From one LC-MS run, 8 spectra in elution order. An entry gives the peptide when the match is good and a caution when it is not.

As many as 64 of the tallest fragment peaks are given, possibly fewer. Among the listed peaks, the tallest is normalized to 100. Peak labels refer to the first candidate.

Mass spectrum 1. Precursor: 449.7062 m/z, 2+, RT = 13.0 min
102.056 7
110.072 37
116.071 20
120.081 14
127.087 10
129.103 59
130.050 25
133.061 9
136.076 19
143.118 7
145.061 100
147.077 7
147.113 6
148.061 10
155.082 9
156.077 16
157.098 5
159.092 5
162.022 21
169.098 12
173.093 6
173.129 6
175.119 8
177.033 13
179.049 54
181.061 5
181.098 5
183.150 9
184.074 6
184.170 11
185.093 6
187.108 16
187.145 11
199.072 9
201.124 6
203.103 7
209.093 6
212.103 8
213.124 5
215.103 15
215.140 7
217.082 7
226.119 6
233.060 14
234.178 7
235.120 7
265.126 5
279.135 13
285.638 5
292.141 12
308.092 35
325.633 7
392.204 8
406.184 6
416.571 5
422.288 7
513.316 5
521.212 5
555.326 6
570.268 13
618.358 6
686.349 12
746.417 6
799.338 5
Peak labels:
m/z 279.14: y2 +PY
m/z 570.27: y5 +PGH
m/z 285.64: y5^2
m/z 799.34: y7 +DN
m/z 215.10: b2 +VD
m/z 187.11: a2
m/z 110.07: immonium H
m/z 136.08: immonium Y
Likeliest peptide: VDNPGHPY
Estimated probability: 60%

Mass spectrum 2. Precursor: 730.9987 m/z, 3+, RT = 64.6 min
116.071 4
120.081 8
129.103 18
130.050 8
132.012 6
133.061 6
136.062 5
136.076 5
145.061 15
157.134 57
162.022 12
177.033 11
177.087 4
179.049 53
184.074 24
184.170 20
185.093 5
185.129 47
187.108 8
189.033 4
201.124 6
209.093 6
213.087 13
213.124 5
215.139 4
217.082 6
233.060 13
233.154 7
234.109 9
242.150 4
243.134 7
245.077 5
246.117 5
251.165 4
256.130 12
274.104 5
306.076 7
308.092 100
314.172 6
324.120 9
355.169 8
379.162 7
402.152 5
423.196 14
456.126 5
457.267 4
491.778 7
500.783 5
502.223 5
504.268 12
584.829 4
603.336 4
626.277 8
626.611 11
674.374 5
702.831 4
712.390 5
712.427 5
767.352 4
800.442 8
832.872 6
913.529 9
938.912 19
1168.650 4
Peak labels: nothing assigned
Likeliest peptide: not identified

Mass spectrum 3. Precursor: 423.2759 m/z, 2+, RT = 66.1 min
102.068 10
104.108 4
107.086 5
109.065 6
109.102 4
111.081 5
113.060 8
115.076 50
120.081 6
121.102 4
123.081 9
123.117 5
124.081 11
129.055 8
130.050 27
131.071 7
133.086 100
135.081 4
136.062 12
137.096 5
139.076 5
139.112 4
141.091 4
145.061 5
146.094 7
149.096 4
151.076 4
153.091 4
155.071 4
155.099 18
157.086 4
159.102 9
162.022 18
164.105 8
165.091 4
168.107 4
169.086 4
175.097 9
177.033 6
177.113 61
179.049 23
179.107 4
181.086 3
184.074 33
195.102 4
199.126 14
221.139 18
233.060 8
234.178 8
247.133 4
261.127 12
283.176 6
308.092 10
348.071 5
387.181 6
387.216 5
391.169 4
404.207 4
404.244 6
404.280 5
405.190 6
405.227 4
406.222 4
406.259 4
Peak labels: nothing assigned
Likeliest peptide: no confident match

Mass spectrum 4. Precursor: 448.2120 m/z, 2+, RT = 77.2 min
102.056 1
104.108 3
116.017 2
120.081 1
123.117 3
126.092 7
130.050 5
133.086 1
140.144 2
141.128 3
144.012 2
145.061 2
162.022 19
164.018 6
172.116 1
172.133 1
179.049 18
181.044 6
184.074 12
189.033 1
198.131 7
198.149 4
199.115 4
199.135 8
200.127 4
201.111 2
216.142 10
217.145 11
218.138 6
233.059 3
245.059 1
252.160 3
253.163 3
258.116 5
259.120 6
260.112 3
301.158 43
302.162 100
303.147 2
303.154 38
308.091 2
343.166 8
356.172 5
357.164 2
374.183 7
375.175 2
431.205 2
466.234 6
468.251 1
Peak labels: nothing assigned
Likeliest peptide: none found

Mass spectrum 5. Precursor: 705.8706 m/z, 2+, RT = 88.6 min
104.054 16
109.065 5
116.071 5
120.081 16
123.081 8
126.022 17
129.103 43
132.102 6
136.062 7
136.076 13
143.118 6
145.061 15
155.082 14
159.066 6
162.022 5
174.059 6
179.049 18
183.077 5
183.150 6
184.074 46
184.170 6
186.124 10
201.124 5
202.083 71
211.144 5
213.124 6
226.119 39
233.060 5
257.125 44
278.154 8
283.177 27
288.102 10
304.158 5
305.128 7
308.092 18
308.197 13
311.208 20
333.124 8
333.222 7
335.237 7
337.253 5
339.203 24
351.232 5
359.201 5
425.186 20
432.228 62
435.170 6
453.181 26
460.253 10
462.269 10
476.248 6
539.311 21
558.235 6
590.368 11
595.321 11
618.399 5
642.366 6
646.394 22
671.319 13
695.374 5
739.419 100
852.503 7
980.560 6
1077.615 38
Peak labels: nothing assigned
Likeliest peptide: unassigned

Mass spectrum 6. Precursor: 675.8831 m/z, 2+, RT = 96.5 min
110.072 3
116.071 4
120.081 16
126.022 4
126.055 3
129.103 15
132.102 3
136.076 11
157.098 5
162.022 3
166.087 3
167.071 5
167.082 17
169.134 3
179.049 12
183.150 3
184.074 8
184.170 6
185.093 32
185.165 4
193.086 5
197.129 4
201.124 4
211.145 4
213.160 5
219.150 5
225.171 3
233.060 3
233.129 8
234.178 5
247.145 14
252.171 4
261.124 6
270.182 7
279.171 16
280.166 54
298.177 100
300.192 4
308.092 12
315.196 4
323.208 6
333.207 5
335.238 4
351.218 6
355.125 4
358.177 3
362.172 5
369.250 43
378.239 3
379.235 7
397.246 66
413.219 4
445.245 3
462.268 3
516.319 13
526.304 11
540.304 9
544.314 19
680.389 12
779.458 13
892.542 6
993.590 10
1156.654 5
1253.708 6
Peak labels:
m/z 680.39: y5
m/z 779.46: y6 +V
m/z 892.54: y7 +I
m/z 993.59: y8 +T
m/z 1156.65: y9 +Y
m/z 1253.71: y10 +P
m/z 358.18: b3 +PPY
m/z 120.08: immonium F
m/z 136.08: immonium Y
Likeliest peptide: PPYTIVYFPVR-(amid)
Estimated probability: 90%
Modified residues: amidation on the C-terminus | Chemical formula: C68H99N15O14 | Calculated monoisotopic mass: 1349.7496 Da

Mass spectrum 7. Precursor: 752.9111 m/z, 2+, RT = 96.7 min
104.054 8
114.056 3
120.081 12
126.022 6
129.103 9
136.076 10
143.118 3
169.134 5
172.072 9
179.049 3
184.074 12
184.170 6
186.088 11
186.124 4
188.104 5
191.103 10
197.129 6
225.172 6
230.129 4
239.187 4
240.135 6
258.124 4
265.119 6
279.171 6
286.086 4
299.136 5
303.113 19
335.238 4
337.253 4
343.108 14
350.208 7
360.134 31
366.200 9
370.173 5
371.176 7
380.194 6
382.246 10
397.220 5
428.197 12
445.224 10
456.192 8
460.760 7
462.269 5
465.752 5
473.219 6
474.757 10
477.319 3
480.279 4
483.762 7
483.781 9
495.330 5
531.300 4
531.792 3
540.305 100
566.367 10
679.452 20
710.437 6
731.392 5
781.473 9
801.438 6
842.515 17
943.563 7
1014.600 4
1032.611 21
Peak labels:
m/z 191.10: y2 +TA
m/z 1032.61: y10
m/z 172.07: b2 +NG
m/z 303.11: b3 +M
m/z 360.13: b4 +G
m/z 473.22: b5 +I
m/z 1014.60: y10-18
m/z 286.09: b3-17
m/z 343.11: b4-17
m/z 456.19: b5-17
m/z 445.22: a5
m/z 382.25: int. PVGK
m/z 495.33: int. PVGKL
m/z 566.37: int. PVGKLA
m/z 104.05: immonium M
m/z 136.08: immonium Y
Likeliest peptide: NGMGIPVGKLALYTA
Estimated probability: 90%
Modified residues: none | Chemical formula: C68H113N17O19S | Calculated monoisotopic mass: 1503.8119 Da

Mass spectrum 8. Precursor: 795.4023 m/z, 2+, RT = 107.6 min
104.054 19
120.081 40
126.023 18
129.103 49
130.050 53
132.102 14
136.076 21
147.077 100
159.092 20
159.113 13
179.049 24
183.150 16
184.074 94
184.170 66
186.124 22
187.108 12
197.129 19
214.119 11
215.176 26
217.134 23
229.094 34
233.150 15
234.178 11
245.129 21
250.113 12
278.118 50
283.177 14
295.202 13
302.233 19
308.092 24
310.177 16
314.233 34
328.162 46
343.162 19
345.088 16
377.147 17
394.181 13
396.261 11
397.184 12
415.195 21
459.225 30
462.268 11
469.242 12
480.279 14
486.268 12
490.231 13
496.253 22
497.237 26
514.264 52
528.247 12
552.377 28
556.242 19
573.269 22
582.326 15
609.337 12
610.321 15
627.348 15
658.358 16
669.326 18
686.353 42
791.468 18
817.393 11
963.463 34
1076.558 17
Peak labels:
m/z 147.08: y1 +Q
m/z 278.12: y2 +M
m/z 963.46: y8
m/z 187.11: b2 +SV
m/z 415.20: b4 +NN
m/z 514.26: b5 +V
m/z 627.35: b6 +L
m/z 130.05: y1-17
m/z 397.18: b4-18
m/z 496.25: b5-18
m/z 497.24: b5-17
m/z 609.34: b6-18
m/z 610.32: b6-17
m/z 159.11: a2
m/z 486.27: a5
m/z 328.16: int. VNN
m/z 343.16: int. DNL
m/z 377.15: int. FDN
m/z 459.23: int. PVFD
m/z 490.23: int. FDNL
m/z 573.27: int. PVFDN
m/z 686.35: int. PVFDNL
m/z 104.05: immonium M
m/z 120.08: immonium F
Likeliest peptide: SVNNVLPVFDNLMQ
Estimated probability: 90%
Modified residues: none | Chemical formula: C70H112N18O22S | Calculated monoisotopic mass: 1588.7919 Da

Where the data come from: The sample was taken from Mus musculus. Peptidome map of seven metabolically active mouse tissues (liver, muscle, ileum, brain, pancreas, epididymal and subcutaneous fat) from four diabetes-research mouse groups: leptin receptor-deficient db/db versus db/+ on C57BL/KS, and C57BL/6J on low-fat versus high-fat diet, with 12 animals per group. The data were used to train a machine learning model that ranks candidate bioactive peptides, some of which were then tested for function. Which protease was used? None; the peptides were measured undigested. The method of fragmentation was HCD.